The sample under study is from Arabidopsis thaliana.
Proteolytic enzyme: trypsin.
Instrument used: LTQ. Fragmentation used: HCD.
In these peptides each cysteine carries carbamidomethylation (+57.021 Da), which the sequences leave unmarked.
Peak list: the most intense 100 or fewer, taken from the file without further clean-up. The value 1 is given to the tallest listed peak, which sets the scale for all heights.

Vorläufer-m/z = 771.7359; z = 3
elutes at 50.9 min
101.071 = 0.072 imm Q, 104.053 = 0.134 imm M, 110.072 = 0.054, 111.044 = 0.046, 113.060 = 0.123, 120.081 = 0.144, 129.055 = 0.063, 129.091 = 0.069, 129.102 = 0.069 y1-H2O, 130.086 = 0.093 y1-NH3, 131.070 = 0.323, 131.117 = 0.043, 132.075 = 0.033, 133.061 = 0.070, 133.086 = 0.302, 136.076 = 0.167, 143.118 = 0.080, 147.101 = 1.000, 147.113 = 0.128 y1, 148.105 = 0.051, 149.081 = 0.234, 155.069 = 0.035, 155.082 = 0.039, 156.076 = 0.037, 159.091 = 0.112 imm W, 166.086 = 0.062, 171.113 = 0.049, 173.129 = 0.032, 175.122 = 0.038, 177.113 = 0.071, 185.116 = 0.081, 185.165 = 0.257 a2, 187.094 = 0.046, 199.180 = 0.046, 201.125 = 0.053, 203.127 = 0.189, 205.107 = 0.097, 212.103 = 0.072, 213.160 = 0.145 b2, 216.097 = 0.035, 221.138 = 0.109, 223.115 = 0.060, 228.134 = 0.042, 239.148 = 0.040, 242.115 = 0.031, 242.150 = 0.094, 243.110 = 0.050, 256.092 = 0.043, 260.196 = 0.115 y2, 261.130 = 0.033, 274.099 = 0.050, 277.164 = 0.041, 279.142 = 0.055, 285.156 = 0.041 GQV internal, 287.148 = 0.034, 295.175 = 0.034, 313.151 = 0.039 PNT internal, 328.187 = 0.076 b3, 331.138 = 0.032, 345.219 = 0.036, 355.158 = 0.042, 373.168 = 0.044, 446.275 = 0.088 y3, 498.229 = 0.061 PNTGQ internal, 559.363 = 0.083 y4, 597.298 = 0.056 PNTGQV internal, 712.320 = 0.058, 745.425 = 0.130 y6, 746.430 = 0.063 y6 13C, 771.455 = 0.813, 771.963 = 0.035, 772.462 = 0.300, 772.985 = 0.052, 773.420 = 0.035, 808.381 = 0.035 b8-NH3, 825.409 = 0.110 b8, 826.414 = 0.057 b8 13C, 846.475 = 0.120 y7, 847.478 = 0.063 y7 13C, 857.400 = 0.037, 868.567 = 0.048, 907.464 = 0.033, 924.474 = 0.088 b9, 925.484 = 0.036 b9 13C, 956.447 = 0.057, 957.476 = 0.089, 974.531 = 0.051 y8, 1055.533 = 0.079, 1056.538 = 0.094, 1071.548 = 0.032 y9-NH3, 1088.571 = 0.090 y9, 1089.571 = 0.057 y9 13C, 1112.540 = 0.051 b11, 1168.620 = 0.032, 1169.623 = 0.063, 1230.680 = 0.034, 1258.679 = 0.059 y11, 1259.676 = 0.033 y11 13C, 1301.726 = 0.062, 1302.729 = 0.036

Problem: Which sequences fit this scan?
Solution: IVDPNTGQVMGLNQTGELWLK
Probability correct: 99%

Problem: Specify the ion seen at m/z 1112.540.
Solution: It is b11 at m/z 1112.540: the first 11 residues (IVDPNTGQVMG), charge 1+.

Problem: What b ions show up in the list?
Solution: b2, b3, b8, b9 and b11.